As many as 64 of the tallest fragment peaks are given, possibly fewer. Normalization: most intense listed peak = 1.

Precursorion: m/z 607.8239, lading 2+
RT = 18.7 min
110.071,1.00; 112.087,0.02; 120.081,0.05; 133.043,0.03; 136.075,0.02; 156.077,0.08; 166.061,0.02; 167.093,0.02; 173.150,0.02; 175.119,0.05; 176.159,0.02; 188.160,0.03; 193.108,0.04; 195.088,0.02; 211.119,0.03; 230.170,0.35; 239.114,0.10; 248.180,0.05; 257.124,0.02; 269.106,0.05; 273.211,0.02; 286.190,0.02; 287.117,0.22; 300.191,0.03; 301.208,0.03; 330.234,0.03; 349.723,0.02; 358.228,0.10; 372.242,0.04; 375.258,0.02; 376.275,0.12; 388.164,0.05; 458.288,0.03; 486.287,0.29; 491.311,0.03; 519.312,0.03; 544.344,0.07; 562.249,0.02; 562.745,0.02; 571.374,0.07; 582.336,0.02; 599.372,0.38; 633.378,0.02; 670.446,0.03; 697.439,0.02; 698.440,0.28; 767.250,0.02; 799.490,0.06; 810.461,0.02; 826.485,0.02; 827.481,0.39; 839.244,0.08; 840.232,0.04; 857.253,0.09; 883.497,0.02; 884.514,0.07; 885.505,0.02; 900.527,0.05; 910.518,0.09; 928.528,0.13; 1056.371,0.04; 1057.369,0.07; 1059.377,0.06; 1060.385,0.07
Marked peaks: 287.117 -> y2 +HM; 388.164 -> y3 +T; 358.228 -> b1 +[TMT6plex]-Q; 486.287 -> b2 +Q; 599.372 -> b3 +L; 698.440 -> b4 +V; 827.481 -> b5 +E; 928.528 -> b6 +T; 269.106 -> y2-H2O; 810.461 -> b5-NH3; 910.518 -> b6-H2O; 330.234 -> a1; 458.288 -> a2; 571.374 -> a3; 670.446 -> a4; 799.490 -> a5; 211.119 -> int(TH-CO); 239.114 -> int(TH); 110.071 -> immonium H; 230.170 -> tag ion
Interpretation: [TMT6plex]-QQLVETHM [99%]
Modifications: a TMT 6/10/11-plex tag on the N-terminus; Elemental formula: C49[13C]4H88N13[15N]O16S; Bonds covered: 6 of 7; Source protein: Amyloid-beta precursor protein (APP, P05067); Protein positions: 451-458; Taxon: Homo sapiens; Specificity: one end was not made by the enzyme

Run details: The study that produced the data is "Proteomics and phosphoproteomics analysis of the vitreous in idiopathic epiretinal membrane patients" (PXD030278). Sample organism: Homo sapiens. Sample details: material: vitreous humor. The protein sample was treated with trypsin for digestion. Mass spectrometer Orbitrap Exploris 480, fragmentation HCD.